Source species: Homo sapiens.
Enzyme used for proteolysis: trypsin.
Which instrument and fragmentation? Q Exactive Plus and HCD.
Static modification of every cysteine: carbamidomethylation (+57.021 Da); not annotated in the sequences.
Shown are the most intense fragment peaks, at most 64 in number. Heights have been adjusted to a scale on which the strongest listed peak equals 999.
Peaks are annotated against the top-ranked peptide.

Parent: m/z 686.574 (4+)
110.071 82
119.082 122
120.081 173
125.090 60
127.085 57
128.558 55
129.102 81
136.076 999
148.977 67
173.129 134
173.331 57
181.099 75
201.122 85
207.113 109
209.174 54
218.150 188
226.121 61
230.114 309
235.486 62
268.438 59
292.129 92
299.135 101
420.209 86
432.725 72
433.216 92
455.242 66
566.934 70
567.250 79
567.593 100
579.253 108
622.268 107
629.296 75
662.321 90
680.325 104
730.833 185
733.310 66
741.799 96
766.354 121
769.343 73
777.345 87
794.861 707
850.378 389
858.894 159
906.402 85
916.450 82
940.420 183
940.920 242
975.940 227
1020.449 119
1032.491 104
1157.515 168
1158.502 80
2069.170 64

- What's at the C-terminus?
  It is lysine (K).

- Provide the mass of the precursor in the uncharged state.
  Result 2742.267 Da; calc: (m/z − 1.00728) × 4.

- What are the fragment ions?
  218.150 → y2 +AK
420.209 → y4 +SD
622.268 → y6 +SD
769.343 → y7 +F
906.402 → y8 +H
1020.449 → y9 +N
1157.515 → y10 +H
579.253 → y10^2
730.833 → y13^2 +GFV
766.354 → y14^2 +A
794.861 → y15^2 +G
858.894 → y16^2 +Q
940.420 → y17^2 +Y
975.940 → y18^2 +A
1032.491 → y19^2 +L
629.296 → y23^4
230.114 → b2 +TQ
680.325 → b6
129.102 → y1-H2O
201.122 → y2-NH3
850.378 → y16-NH3^2
299.135 → b3-H2O
662.321 → b6-H2O
292.129 → internal YQ
110.071 → immonium H
120.081 → immonium F
136.076 → immonium Y
940.920 → y17^2 iso1

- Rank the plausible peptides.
  TQSISYLAYQGAGFVHNHFSDSDAK
How sure: 99%